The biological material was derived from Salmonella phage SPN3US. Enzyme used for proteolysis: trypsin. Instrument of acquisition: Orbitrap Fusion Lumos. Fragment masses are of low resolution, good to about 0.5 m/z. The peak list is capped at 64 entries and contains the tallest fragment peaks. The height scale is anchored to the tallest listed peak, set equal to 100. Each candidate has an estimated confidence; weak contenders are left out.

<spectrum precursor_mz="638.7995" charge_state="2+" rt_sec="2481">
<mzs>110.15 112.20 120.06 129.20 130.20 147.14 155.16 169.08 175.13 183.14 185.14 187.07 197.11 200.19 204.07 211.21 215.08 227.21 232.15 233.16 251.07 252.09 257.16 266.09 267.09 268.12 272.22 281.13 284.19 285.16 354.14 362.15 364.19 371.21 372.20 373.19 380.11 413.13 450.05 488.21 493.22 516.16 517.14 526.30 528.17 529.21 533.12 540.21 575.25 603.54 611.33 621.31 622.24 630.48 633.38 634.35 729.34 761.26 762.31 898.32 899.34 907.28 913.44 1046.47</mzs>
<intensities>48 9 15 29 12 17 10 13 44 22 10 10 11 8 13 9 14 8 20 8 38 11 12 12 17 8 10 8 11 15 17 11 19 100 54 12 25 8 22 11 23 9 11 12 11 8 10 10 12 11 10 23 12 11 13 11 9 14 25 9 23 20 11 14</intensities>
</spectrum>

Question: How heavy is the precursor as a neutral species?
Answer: Using (m/z − 1.00728) × 2, the mass is 1275.584 Da.

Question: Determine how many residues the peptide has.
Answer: It contains 10 residues.

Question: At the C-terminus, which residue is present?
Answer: Arginine, R.

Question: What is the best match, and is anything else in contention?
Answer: AC[+57.0215]FHQFDPVR
Match confidence: very high

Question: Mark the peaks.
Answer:
ion	m/z
imm H	110.15
imm F	120.06
y1	175.13
a2	204.07
b2	232.15
y2-17	257.16
y3	371.21
a4	488.21
b4	516.16
y9^2+	603.54
y5	633.38
y6	761.26
y7	898.32

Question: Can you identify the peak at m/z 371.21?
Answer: m/z 371.21: y3, the last 3 residues (PVR), charge 1+.

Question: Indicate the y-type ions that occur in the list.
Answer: y1, y3, y5, y6, y7 and y9.

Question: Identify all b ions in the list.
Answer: b2 and b4.

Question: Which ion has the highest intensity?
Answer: The ion observed at m/z 371.21 is y3. It represents the last 3 residues (PVR), charge 1+.